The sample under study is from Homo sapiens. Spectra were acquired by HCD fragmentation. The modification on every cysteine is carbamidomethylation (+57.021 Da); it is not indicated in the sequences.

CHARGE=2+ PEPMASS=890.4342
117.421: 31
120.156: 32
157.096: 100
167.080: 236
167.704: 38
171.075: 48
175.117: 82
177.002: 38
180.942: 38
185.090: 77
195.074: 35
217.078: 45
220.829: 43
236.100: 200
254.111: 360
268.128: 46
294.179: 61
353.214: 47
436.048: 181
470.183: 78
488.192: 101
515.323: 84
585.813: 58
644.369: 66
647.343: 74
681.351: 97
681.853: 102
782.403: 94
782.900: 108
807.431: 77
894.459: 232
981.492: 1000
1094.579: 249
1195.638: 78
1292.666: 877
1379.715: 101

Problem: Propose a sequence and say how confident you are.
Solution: TDPSSPTISSYENLLR, confident

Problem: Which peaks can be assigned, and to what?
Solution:
internal-PS-CO	157.096
internal-PS-H2O	167.080
y1	175.117
internal-PS	185.090
b2	217.078
b5-H2O	470.183
b5	488.192
y4	515.323
y5	644.369
y12-H2O(2+)	681.351
y12-NH3(2+)	681.853
y14(2+)	782.403
y14(2+) isotope	782.900
y6	807.431
y7	894.459
y8	981.492
y9	1094.579
y10	1195.638
y11	1292.666
y12	1379.715

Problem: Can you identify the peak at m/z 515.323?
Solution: The peak at m/z 515.323 is y4: the last 4 residues (NLLR), charge 1+.

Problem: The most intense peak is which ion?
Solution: The peak at m/z 981.492 comes from y8, that is, the last 8 residues (SSYENLLR), charge 1+.

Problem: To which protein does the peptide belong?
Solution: Spindle and kinetochore-associated protein 3 (SKA3, Q8IX90), residues 342 to 357.